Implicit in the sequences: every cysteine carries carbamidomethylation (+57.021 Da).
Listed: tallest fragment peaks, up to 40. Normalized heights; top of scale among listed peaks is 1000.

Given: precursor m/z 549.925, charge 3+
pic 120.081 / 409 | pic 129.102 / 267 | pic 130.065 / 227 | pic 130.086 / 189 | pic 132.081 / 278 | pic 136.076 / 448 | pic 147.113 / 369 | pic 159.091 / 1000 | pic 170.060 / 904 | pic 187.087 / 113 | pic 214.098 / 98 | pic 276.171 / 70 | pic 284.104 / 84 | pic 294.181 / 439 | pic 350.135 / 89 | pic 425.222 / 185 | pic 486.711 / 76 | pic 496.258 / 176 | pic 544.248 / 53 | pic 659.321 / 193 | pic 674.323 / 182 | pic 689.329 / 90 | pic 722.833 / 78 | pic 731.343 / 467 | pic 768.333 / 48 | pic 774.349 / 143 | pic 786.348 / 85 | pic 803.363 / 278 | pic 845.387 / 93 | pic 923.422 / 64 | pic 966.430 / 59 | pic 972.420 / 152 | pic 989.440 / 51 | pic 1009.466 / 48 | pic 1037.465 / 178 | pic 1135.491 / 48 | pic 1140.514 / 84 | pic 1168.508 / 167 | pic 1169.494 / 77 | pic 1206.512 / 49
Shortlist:
1. WNGRTSTADYAMFK (99%)
Calculated mass: 1646.7511 Da; Source protein: Fibrinogen gamma chain (FGG, P02679); Protein positions: 279-292; Protein's organism: Homo sapiens; Neutral mass: 1646.753 Da; Specificity: one end was not made by the enzyme; Order taken from the database: G3-T7
Matched peaks: [(147.11, "y1 +K"), (294.18, "y2 +F"), (425.22, "y3 +M"), (496.26, "y4 +A"), (659.32, "y5 +Y"), (774.35, "y6 +D"), (845.39, "y7 +A"), (674.32, "y12++"), (731.34, "y13++ +N"), (989.44, "b9"), (129.10, "y1-H2O"), (130.09, "y1-NH3"), (276.17, "y2-H2O"), (722.83, "y13-NH3++"), (284.10, "b2-NH3"), (786.35, "b7-NH3"), (972.42, "b9-NH3"), (486.71, "b9-NH3++"), (1206.51, "b11-NH3"), (544.25, "precursor-NH3+++"), (350.14, "int(ADY)"), (120.08, "immonium F"), (136.08, "immonium Y"), (159.09, "immonium W")]

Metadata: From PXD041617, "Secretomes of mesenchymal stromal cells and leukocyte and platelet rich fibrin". Taxonomy: Homo sapiens. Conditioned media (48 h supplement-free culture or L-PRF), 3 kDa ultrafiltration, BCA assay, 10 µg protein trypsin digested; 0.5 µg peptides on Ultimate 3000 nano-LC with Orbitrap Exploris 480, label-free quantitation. Conditions of this sample: material: L-PRF conditioned medium; extract: conditioned medium, 3 kDa ultrafiltration. Protein cleavage by trypsin. Acquired with HCD fragmentation.